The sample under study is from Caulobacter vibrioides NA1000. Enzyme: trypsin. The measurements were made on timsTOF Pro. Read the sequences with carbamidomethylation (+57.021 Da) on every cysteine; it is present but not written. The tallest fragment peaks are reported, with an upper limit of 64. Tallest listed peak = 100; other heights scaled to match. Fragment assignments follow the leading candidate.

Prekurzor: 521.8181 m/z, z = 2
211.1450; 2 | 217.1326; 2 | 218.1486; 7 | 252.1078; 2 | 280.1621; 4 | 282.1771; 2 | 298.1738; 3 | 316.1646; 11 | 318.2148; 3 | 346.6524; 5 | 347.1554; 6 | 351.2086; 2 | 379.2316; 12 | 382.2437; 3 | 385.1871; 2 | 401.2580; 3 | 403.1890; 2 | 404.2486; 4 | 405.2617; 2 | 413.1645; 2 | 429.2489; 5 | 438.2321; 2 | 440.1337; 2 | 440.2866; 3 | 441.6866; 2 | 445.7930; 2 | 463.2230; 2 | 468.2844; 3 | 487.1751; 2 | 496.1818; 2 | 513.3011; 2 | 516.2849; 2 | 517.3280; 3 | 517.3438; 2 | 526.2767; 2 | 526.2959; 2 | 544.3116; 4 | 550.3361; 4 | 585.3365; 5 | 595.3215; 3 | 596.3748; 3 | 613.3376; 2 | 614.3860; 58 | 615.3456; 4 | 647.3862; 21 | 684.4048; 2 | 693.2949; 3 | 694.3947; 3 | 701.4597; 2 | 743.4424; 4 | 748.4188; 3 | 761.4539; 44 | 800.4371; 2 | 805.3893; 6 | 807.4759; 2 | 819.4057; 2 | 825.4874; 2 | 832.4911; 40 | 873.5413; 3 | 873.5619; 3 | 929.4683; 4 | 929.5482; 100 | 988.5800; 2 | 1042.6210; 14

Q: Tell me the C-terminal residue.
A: The residue is lysine (K).

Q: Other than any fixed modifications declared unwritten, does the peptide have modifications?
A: No modification to report.

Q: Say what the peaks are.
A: 211.1450 = b2 | 218.1486 = y2 | 282.1771 = b3 | 298.1738 = int. PLS | 316.1646 = int. PAF | 404.2486 = y4 | 429.2489 = b4 | 468.2844 = int. PLSVA | 513.3011 = parent-NH3 2+ | 517.3280 = y5 | 526.2959 = b5 | 596.3748 = y6-H2O | 613.3376 = int. PAFPLS | 614.3860 = y6 | 743.4424 = y7-H2O | 761.4539 = y7 | 807.4759 = b8-H2O | 825.4874 = b8 | 832.4911 = y8 | 929.5482 = y9 | 1042.6210 = parent

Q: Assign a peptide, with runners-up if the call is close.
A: LPAFPLSVAK
P(correct): 99%
Alternative assignments: none

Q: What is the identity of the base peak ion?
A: m/z 929.5482 represents y9, namely the last 9 residues (PAFPLSVAK), charge 1+.

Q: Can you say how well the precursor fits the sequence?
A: Calculation gives m/z 521.8184, hence an error of -0.6 ppm.

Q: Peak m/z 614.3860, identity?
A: The signal at m/z 614.3860 is annotated y6: the last 6 residues (PLSVAK), charge 1+.